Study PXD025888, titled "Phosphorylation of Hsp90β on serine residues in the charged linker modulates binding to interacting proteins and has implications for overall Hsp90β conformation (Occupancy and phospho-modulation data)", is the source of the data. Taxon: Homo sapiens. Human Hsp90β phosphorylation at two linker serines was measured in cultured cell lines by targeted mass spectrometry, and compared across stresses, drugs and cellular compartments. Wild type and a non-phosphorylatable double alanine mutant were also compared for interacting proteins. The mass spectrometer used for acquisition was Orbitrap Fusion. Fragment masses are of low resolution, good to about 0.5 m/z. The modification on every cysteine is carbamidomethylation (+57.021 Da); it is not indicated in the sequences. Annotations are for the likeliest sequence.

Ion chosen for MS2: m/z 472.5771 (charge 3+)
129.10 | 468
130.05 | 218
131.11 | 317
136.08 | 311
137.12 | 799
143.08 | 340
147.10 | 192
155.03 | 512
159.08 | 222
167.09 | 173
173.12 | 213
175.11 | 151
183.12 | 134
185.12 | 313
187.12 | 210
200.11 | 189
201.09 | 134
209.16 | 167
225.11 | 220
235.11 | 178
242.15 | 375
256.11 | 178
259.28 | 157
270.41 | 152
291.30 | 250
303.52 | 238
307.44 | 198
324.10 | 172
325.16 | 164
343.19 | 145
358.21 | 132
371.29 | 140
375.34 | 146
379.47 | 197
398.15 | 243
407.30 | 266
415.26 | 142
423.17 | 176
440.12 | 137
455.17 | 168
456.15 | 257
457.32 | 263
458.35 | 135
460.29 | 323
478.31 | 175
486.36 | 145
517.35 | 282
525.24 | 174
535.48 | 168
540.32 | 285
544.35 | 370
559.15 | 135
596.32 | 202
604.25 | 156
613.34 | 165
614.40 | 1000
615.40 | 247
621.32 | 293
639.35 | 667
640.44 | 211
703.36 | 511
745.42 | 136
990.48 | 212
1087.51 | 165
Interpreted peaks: 614.40 = y5, 137.12 = y1-H2O, 155.03 = y1, 242.15 = b6²⁺, 544.35 = y10²⁺, 143.08 = b2, 517.35 = y4, 291.30 = y2, 615.40 = y5 13C, 990.48 = y9, 200.11 = b3, 535.48 = y10-H2O²⁺, 1087.51 = y10, 259.28 = y4²⁺, 745.42 = y6
Best candidate: AAGEPGTSMPPEK[Label:13C(6)15N(2)]K[Label:13C(6)15N(2)]
Probability correct: 0.99
Molecular formula: C47[13C]12H98N12[15N]4O21S
Precursor error: -0.2 ppm
Bonds covered: 10 of 13
Source protein: E3 ubiquitin-protein ligase BRE1A (RNF20, Q5VTR2)
Protein positions: 9-22
Residues the ladder does not order: T7-S8, P11-E12